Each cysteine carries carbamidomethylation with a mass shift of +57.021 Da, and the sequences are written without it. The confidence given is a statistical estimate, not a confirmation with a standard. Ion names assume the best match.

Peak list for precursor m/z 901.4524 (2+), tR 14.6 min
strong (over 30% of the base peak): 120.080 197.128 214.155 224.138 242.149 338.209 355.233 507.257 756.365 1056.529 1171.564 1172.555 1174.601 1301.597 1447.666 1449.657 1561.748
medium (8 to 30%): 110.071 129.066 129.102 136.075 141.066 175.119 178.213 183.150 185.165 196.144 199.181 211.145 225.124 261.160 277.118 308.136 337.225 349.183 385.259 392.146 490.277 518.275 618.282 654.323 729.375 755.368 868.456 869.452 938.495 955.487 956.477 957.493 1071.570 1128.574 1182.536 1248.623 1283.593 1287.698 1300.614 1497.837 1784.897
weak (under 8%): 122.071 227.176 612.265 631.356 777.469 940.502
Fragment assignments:
120.08	F immonium
175.12	y1
199.18	internal-LL-28
214.16	a2
224.14	b2-18
225.12	b2-17
227.18	internal-LL
242.15	b2
261.16	internal-LF
277.12	internal-FE
337.23	b3-18
338.21	b3-17
349.18	y3
355.23	b3
392.15	internal-FED
507.26	y5
631.36	b5
654.32	y6
755.37	y7
868.46	y8
955.49	y9
1056.53	y10
1171.56	y11
1283.59	y12-17
1300.61	y12
1447.67	y13
Potential peptides:
  QLLFEDTSLTFGTSSR - 99%
Modified residues: none
Molecular formula: C79H124N20O28
Precursor mass error: +0.5 ppm
Intensity explained: 50%
Backbone bonds with an ion: 12 of 15
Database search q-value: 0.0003
Precursor neutral mass: 1800.890 Da
Order taken from the database: Q1-L2, G12-T13

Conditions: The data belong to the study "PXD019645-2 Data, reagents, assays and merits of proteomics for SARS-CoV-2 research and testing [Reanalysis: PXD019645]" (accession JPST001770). Protease: trypsin. Recorded on Orbitrap Fusion Lumos.